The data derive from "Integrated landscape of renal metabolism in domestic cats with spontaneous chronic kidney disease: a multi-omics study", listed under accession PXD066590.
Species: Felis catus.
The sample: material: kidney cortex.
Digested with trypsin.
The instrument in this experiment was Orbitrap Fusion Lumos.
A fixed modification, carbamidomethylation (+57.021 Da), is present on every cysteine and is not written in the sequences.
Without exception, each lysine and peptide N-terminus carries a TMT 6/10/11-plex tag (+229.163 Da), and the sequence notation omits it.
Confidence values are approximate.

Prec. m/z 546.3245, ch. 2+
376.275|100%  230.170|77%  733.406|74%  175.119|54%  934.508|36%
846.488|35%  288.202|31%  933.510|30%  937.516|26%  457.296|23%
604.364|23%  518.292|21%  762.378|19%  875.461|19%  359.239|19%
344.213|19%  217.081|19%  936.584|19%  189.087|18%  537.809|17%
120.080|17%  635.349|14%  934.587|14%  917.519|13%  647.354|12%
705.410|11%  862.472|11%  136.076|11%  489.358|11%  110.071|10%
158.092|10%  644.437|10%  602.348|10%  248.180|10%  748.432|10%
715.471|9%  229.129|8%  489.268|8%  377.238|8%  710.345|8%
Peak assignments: imm F at 120.080 | y1-NH3+ at 158.092 | y1+ at 175.119 | y2-NH3+ at 229.129 | cleaved tag at 230.170 | b1+ at 344.213 | y3+ at 359.239 | b2+ at 457.296 | parent-NH3++ at 537.809 | b3+ at 604.364 | y5+ at 635.349 | a4+ at 705.410 | b4+ at 733.406 | y6+ at 748.432 | b5+ at 846.488 | b6+ at 917.519
Likeliest peptide: NLFELAR, moderate